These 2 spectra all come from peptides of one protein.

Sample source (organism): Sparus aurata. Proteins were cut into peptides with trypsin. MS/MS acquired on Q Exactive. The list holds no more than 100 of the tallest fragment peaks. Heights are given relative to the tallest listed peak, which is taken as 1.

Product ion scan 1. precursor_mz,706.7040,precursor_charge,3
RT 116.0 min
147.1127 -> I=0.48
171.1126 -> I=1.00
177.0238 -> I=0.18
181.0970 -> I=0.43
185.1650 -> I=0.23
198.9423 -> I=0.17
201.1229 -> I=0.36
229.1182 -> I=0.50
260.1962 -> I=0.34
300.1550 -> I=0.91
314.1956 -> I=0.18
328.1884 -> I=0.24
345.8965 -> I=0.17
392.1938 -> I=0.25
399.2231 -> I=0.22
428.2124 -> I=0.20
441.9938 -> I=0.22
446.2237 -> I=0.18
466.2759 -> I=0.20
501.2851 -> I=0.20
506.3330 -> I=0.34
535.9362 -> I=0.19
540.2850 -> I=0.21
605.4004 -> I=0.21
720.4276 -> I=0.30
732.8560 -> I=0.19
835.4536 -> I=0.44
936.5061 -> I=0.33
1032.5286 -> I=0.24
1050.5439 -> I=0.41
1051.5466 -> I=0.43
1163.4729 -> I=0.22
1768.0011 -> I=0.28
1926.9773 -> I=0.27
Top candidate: AVEVEPTASALNTN(+0.98)DVFVLK - 99%
Ion assignments:
171.1126,b2
300.1550,b3
229.1182,internal VE
147.1127,y1
835.4536,y7
1051.5466,y9 13C
1050.5439,y9
201.1229,internal VE-CO
260.1962,y2
506.3330,y4
936.5061,y8
720.4276,y6
328.1884,internal VEV
1032.5286,y9-H2O
399.2231,b4
605.4004,y5
428.2124,internal PTASA

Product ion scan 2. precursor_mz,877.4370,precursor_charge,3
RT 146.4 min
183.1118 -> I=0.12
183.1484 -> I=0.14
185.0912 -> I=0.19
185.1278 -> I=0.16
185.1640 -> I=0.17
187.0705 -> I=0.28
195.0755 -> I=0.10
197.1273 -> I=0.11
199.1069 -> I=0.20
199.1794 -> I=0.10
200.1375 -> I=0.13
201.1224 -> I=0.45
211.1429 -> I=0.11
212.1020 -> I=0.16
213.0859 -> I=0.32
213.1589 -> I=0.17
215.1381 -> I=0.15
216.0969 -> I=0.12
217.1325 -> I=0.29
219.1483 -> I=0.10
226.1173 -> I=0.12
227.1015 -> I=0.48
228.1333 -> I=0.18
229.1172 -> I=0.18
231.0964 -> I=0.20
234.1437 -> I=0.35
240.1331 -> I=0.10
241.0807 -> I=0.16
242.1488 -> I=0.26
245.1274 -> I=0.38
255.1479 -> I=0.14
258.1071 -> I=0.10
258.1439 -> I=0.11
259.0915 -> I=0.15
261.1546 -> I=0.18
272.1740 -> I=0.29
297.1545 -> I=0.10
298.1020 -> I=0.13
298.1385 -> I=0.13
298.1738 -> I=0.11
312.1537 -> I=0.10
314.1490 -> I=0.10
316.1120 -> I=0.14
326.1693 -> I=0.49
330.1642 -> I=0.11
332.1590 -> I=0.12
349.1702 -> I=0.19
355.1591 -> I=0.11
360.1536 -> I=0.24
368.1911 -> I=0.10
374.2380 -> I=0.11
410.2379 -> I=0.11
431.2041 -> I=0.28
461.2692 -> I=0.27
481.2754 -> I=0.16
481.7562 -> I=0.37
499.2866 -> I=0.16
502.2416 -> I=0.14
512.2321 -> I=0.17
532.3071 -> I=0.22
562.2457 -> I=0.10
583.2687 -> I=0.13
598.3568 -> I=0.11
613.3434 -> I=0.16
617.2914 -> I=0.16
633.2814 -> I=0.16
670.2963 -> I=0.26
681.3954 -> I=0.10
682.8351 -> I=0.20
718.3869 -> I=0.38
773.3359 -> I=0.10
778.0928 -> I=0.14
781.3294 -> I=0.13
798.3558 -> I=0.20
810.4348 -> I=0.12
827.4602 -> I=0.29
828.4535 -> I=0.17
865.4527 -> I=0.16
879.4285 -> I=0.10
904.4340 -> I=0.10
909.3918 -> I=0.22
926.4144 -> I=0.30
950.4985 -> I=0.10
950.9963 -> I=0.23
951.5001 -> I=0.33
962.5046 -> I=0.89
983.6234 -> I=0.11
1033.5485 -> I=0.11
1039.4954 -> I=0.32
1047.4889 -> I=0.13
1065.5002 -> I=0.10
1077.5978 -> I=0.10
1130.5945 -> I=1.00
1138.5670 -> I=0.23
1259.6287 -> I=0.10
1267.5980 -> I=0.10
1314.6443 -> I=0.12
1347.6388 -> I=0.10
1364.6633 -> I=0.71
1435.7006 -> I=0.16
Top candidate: SLLGGAVTEVEEGEEPAPFWASLGGK - 99%
Ion assignments:
1130.5945,y11
962.5046,y9
201.1224,b2
718.3869,y7
481.7562,y9²⁺
431.2041,internal PFW
461.2692,y5
532.3071,y6
228.1333,internal LGG
261.1546,y3
481.2754,b6-H2O
865.4527,y8
499.2866,b6
316.1120,internal EEG
502.2416,internal APFW
298.1020,internal EEG-H2O
298.1385,internal EPA
810.4348,b9-H2O
183.1118,b2-H2O
410.2379,b5-H2O
330.1642,internal VTE
258.1439,y6-NH3²⁺
598.3568,b7
374.2380,y4
1033.5485,y10
1259.6287,y12
312.1537,internal VTE-H2O
681.3954,b8-H2O

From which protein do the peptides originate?
Scinderin like a (scinla, A0A671V506).

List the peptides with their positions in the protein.
AVEVEPTASALNTNDVFVLK (521-540), SLLGGAVTEVEEGEEPAPFWASLGGK (566-591).

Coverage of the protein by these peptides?
Covered residues: 46/794 (6%).